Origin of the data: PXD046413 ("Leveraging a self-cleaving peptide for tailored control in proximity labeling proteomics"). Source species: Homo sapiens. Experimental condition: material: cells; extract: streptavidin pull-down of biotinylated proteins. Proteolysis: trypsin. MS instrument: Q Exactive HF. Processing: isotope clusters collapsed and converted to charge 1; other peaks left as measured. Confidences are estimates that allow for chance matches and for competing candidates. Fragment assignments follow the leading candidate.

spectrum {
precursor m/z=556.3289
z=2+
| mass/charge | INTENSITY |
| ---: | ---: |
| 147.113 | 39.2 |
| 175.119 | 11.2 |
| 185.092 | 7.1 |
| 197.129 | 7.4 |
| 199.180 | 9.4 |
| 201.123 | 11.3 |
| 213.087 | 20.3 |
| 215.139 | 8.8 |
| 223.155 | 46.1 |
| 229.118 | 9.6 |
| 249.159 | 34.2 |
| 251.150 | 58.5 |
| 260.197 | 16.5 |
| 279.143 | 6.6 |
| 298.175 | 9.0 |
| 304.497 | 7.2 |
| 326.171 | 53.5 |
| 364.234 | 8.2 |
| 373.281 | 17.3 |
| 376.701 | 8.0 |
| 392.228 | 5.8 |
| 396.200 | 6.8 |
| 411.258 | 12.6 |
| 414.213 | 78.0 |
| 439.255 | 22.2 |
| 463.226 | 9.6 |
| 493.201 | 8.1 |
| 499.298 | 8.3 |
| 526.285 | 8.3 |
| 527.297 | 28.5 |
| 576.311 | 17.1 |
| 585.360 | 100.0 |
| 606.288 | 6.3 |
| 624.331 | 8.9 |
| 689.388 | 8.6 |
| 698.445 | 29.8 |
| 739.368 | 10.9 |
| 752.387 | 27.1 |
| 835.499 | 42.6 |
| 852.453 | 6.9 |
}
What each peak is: y_5 585.360 | b_3 414.213 | internal LH 251.150 | internal IPD 326.171 | internal LH-CO 223.155 | y_7 835.499 | y_1 147.113 | a_2 249.159 | y_6 698.445 | b_4 527.297 | internal IPDI 439.255 | internal PD 213.087 | y_3 373.281 | y_2 260.197 | internal DI-CO 201.123 | b_6 739.368 | internal DI 229.118 | internal HIPD 463.226 | a_4 499.298 | internal LHI 364.234 | internal PD-CO 185.092 | b_7 852.453 | b_3-H2O 396.200
Candidate: YLHIPDIIK
Conf.: 99%
Chemical formula: C54H86N12O13; Theoretical neutral mass: 1110.6437 Da; Precursor error: -0.4 ppm; Explained intensity: 80%; Bonds covered: 6 of 8; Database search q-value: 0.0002; Protein match: Pyruvate carboxylase, mitochondrial (PC, P11498); Order taken from the database: Y1-L2, P5-D6